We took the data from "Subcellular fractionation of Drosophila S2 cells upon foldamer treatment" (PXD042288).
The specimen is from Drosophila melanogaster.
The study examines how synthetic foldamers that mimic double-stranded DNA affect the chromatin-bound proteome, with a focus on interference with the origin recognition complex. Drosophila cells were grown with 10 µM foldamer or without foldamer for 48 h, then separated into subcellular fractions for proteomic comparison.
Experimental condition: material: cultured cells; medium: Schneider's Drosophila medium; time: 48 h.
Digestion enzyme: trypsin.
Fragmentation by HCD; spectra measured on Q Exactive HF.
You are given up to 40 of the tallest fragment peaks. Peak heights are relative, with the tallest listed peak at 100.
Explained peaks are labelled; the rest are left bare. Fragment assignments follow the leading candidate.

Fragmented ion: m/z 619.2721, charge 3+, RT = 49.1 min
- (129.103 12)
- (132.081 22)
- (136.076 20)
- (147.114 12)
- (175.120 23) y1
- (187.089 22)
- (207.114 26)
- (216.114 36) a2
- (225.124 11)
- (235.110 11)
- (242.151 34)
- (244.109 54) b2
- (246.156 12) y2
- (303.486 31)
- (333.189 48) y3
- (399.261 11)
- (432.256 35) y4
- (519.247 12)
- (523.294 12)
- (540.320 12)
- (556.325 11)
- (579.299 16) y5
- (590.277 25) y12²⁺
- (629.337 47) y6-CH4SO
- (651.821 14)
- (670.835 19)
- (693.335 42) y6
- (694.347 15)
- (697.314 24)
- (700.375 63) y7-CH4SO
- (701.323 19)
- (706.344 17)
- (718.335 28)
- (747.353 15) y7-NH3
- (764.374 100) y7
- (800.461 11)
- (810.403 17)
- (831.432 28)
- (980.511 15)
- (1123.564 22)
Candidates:
  GWFDNGGGDSVANM(ox)VSAR - high
Modified residues: oxidation on M14 | Monoisotopic mass: 1854.7955 Da | Bonds covered: 9 of 17 | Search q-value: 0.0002 | From protein: Replication protein A 70 kDa DNA-binding subunit (RPA1, Q24492) | Protein positions: 398-415